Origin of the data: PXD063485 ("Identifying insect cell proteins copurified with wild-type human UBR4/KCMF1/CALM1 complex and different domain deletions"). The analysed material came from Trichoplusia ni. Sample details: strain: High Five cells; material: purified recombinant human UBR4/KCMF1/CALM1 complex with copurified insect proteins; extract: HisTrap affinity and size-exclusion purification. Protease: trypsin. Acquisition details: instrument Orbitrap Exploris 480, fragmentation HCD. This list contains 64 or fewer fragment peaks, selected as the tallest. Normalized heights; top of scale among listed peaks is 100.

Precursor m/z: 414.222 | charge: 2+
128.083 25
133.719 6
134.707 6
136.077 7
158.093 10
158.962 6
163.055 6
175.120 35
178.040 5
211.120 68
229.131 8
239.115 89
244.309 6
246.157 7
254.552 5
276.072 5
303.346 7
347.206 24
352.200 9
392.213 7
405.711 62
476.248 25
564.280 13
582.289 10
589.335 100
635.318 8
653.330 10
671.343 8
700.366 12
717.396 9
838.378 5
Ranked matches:
  THETLAR 65%
  something unlisted 35%
Peak identities: 175.120 -> y_1 | 246.157 -> y_2 | 589.335 -> y_5 | 239.115 -> b_2 | 582.289 -> b_5 | 653.330 -> b_6 | 158.093 -> y_1-NH3 | 229.131 -> y_2-NH3 | 564.280 -> b_5-H2O | 635.318 -> b_6-H2O | 211.120 -> a_2 | 405.711 -> precursor-NH3++